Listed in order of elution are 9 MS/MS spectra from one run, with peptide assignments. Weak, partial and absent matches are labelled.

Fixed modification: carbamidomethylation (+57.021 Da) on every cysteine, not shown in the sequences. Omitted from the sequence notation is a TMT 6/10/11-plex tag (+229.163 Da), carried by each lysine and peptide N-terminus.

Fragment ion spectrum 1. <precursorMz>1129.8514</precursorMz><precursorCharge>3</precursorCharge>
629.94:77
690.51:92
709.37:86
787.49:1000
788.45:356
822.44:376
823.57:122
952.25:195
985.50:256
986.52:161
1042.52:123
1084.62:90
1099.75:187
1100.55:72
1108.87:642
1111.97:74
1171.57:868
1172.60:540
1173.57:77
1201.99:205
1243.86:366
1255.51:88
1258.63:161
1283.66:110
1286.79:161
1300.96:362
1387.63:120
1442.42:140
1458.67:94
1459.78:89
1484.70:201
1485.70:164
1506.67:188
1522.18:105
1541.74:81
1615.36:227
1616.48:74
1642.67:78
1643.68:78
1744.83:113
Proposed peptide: DCFGLYGEPSEGTTGQAESSCHPGEQK via the M+1 peak (likely); or DCFGLYGEPSEGTTGQ[Deamidated]AESSCHPGEQK (long shot)
Deamidation and a 13C precursor both add about 1 Da.
Observed mass: 3386.532 Da (M+1 peak)
Annotated peaks, assuming the first: 690.51 = y4, 787.49 = y5, 1084.62 = y7, 1258.63 = y9, 629.94 = y9++, 1387.63 = y10, 1458.67 = y11, 1744.83 = y14, 952.25 = y16++, 1201.99 = y21++, 709.37 = b4, 985.50 = b6, 1042.52 = b7, 1484.70 = b11, 1541.74 = b12, 1642.67 = b13, 1300.96 = b22++, 1442.42 = b25++, 822.44 = b5 or y13++, 1099.75 = b19-H2O++ or y19-H2O++, 1108.87 = y19++ or b19++, 1171.57 = y8 or b8, 788.45 = y5 M+1, 986.52 = b6 M+1, 1459.78 = y11 M+1, 1485.70 = b11 M+1

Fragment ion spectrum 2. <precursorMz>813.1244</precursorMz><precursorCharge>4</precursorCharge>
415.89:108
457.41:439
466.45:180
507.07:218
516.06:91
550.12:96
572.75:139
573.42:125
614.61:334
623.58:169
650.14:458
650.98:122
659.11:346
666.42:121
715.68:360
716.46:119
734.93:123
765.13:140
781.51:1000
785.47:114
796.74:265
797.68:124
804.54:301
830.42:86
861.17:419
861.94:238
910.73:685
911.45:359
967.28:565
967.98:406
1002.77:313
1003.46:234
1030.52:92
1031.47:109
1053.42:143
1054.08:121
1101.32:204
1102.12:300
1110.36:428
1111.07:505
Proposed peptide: HNSFDTVNTALVEDSEGLDCAGQHCSR via the M+1 peak (toss-up); or HNSFDTVNTALVEDSEGLDCAGQ[Deamidated]HCSR (long shot)
Deamidation and a 13C precursor both add about 1 Da.
Observed mass: 3248.468 Da (M+1 peak)
Annotated peaks, assuming the first: 796.74 = y14++, 861.17 = y15++, 910.73 = y16++, 967.28 = y17++, 1002.77 = y18++, 1053.42 = y19++, 1110.36 = y20++, 830.42 = b5, 415.89 = b5++, 466.45 = b6++, 1030.52 = b7, 516.06 = b7++, 572.75 = b8++, 623.58 = b9++, 659.11 = b10++, 715.68 = b11++, 765.13 = b12++

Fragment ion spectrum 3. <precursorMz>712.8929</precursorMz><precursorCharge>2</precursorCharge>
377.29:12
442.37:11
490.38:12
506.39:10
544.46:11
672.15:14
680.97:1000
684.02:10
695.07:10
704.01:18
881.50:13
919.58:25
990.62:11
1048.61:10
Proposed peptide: FLAQTEALM[Oxidation]R (very likely)
Error: +1.1 ppm; Observed mass: 1423.771 Da; Order taken from the database: A3-E6, L8-R10
Annotated peaks: 377.29 = b1, 490.38 = b2, 919.58 = b6, 990.62 = b7

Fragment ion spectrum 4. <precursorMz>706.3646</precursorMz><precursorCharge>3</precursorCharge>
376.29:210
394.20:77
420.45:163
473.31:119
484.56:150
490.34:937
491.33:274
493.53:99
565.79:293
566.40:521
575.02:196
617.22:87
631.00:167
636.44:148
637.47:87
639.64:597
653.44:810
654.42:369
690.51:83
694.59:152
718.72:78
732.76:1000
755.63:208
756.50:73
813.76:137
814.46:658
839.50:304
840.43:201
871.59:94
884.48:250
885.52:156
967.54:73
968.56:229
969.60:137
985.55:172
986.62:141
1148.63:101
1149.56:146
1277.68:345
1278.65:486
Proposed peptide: SPNNLETYEWYNK via the M+1 peak (near certain)
Observed mass: 2116.072 Da (M+1 peak); Order taken from the database: S1-E6
Annotated peaks: 376.29 = y1, 490.34 = y2, 653.44 = y3, 839.50 = y4, 420.45 = y4++, 968.56 = y5, 566.40 = y6++, 617.22 = y7++, 884.48 = b6, 985.55 = b7, 493.53 = b7++, 1148.63 = b8, 575.02 = b8++, 1277.68 = b9, 639.64 = b9++, 732.76 = b10++, 813.76 = b11++, 473.31 = y2-NH3, 636.44 = y3-NH3, 967.54 = b7-H2O, 491.33 = y2 M+1, 654.42 = y3 M+1, 840.43 = y4 M+1, 885.52 = b6 M+1, 969.60 = y5 M+1

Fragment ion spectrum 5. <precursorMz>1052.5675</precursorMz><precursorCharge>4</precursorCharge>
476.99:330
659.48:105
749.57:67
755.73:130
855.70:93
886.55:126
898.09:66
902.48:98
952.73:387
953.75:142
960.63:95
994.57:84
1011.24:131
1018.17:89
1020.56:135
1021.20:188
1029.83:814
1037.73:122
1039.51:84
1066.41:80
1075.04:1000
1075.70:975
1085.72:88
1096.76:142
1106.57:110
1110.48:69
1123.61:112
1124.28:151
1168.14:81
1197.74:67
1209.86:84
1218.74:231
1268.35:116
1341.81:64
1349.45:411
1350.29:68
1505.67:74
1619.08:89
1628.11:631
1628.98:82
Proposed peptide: EDKPPLAPSGGTEGPEQPPPPCPSQTGSPPVGLIK via the M+1 peak (very likely)
Observed mass: 4206.241 Da (M+1 peak); Order taken from the database: E1-A7, P8-G14, P15-E16, P19-C22, P23-Q25, P30-V31, G32-K35
Annotated peaks: 659.48 = y4, 855.70 = y6, 952.73 = y7, 476.99 = y7++, 1039.51 = y8, 1096.76 = y9, 755.73 = y13++, 1029.83 = y18++, 1209.86 = b7, 898.09 = b14++, 1011.24 = b16++, 1075.04 = b17++, 1123.61 = b18++, 1349.45 = b22++, 1505.67 = b25++, 1628.11 = b28++, 1020.56 = y18-H2O++, 1066.41 = b17-H2O++, 1619.08 = b28-H2O++, 953.75 = y7 M+1

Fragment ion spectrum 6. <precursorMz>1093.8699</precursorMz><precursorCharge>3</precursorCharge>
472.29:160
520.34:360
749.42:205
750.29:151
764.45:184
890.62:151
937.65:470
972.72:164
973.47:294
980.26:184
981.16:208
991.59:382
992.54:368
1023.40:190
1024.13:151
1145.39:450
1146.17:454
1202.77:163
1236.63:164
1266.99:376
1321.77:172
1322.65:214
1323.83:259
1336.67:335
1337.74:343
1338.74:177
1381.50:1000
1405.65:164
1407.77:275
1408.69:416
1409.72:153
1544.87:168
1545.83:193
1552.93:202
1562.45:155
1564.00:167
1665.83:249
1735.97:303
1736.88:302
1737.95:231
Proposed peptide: LESPSFTGTGDTEIAHATEDLENN[Deamidated]GSK (very likely); or LESPSFTGTGDTEIAHATEDLEN[Deamidated]NGSK (long shot)
The site of the modification is ambiguous.
Error: +1.4 ppm; Observed mass: 3278.588 Da; Order taken from the database: L1-E2, S3-F6, T7-D11, T12-A15, E19-E22, N23-N24, G25-K27
Annotated peaks, assuming the first: 520.34 = y3, 749.42 = y5, 1336.67 = y10, 1407.77 = y11, 1544.87 = y12, 980.26 = y16++, 472.29 = b2, 890.62 = b6, 1321.77 = b11, 1735.97 = b15, 972.72 = b17++, 1023.40 = b18++, 973.47 = y7-H2O or b7-H2O, 991.59 = y7 or b7, 1145.39 = y20++ or b20++, 1337.74 = y10 M+1, 1545.83 = y12 M+1, 1736.88 = b15 M+1

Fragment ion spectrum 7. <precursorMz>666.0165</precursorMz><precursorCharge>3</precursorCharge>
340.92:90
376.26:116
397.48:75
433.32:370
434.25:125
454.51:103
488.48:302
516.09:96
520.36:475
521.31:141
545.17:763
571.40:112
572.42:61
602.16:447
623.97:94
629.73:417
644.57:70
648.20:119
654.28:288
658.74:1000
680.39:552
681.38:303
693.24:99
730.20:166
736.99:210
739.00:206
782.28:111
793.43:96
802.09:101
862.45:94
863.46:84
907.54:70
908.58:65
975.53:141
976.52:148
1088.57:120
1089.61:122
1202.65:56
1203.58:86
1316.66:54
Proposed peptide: ENMEELLNLCSGK via the M+1 peak (toss-up); or EN[Deamidated]MEELLNLCSGK (long shot)
Deamidation and a 13C precursor both add about 1 Da.
Observed mass: 1995.028 Da (M+1 peak)
Annotated peaks, assuming the first: 376.26 = y1, 433.32 = y2, 520.36 = y3, 680.39 = y4, 340.92 = y4++, 793.43 = y5, 397.48 = y5++, 907.54 = y6, 454.51 = y6++, 862.45 = b5, 975.53 = b6, 488.48 = b6++, 1088.57 = b7, 545.17 = b7++, 1202.65 = b8, 602.16 = b8++, 658.74 = b9++, 782.28 = b11++, 434.25 = y2 M+1, 521.31 = y3 M+1, 681.38 = y4 M+1

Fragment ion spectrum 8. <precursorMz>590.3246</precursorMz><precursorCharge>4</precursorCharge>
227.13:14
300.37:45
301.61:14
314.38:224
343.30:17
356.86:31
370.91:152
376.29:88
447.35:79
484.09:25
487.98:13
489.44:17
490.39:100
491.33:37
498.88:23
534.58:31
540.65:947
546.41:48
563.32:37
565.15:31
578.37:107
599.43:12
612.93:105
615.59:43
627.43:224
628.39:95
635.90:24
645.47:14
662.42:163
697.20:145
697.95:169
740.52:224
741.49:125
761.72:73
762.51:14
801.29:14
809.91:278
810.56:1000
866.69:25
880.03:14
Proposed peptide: LFHLPEYTWR[Dimethyl]LPCGGVR (very likely)
Error: +1.0 ppm; Observed mass: 2357.269 Da; Order taken from the database: T8-R17
Annotated peaks: 615.59 = y10++, 697.20 = y11++, 761.72 = y12++, 809.91 = y13++, 540.65 = y13+++, 866.69 = y14++, 578.37 = y14+++, 343.30 = b1, 490.39 = b2, 627.43 = b3, 740.52 = b4, 370.91 = b4++, 484.09 = b6++, 491.33 = b2 M+1, 628.39 = b3 M+1, 741.49 = b4 M+1

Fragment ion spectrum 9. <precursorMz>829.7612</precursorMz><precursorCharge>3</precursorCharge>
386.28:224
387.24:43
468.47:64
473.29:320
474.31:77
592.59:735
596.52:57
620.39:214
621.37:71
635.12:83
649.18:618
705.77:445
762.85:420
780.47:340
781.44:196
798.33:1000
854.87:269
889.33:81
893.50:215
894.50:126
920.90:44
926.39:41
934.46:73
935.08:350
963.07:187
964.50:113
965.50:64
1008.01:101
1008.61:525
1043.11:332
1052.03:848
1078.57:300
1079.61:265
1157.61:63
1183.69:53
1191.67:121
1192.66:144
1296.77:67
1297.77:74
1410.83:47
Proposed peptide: HLYTLD[Dehydrated]GGDIINALCFSPNR (long shot); or HLYTLDGGD[Dehydrated]IINALCFSPNR (long shot); or HLYT[Dehydrated]LDGGDIINALCFSPNR (long shot)
The site of the modification is ambiguous.
Observed mass: 2486.262 Da
Annotated peaks, assuming the first: 386.28 = y3, 473.29 = y4, 620.39 = y5, 780.47 = y6, 893.50 = y7, 964.50 = y8, 1078.57 = y9, 1191.67 = y10, 596.52 = y10++, 1183.69 = b9, 592.59 = b9++, 1296.77 = b10, 649.18 = b10++, 705.77 = b11++, 762.85 = b12++, 798.33 = b13++, 854.87 = b14++, 934.46 = b15++, 1008.01 = b16++, 387.24 = y3 M+1, 474.31 = y4 M+1, 621.37 = y5 M+1, 781.44 = y6 M+1, 894.50 = y7 M+1, 965.50 = y8 M+1

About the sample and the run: The analysed material came from Homo sapiens. Sample details: run type: fraction series; strain: Jurkat; material: cells; health: T-cell acute lymphoblastic leukemia cell line; time: 4 hours; tmt channels: vehicle (DMSO) x3, ALV1 1 µM, ALV2 1 µM; fraction: 8. Enzymatic digestion was performed using trypsin. MS instrument: Orbitrap Fusion Lumos | fragmentation: CID. The fragment scans are low resolution (about ±0.5 m/z).